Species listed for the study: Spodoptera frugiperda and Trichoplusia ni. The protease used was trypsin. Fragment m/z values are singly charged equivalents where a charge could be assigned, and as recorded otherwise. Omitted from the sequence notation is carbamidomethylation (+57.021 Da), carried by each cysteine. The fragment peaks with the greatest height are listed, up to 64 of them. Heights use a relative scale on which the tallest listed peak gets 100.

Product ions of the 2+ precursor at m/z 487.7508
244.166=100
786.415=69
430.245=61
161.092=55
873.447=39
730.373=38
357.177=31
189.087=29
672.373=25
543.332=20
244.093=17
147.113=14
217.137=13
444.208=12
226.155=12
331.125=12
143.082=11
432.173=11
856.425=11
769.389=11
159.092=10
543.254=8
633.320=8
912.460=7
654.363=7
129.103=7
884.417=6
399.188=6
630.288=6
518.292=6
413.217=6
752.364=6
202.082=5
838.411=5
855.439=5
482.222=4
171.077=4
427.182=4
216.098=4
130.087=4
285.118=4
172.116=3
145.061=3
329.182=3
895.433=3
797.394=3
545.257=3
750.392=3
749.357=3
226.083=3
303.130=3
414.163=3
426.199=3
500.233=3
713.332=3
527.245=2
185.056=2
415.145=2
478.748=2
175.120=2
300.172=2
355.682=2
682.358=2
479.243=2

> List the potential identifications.
TSNEIWPK, probability 99%

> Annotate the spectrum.
m/z 147.11: y1
m/z 244.17: y2
m/z 430.25: y3
m/z 543.33: y4
m/z 672.37: y5
m/z 786.42: y6
m/z 873.45: y7
m/z 189.09: b2
m/z 303.13: b3
m/z 432.17: b4
m/z 545.26: b5
m/z 129.10: y1-H2O
m/z 130.09: y1-NH3
m/z 226.16: y2-H2O
m/z 413.22: y3-NH3
m/z 654.36: y5-H2O
m/z 769.39: y6-NH3
m/z 855.44: y7-H2O
m/z 856.43: y7-NH3
m/z 171.08: b2-H2O
m/z 285.12: b3-H2O
m/z 414.16: b4-H2O
m/z 415.15: b4-NH3
m/z 527.25: b5-H2O
m/z 713.33: b6-H2O
m/z 161.09: a2
m/z 478.75: precursor-H2O++
m/z 479.24: precursor-NH3++
m/z 202.08: internal SN
m/z 216.10: internal NE-CO
m/z 226.08: internal NE-H2O
m/z 244.09: internal NE
m/z 300.17: internal IW
m/z 331.13: internal SNE
m/z 357.18: internal NEI
m/z 444.21: internal SNEI
m/z 543.25: internal NEIW
m/z 159.09: imm W

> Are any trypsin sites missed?
It has none.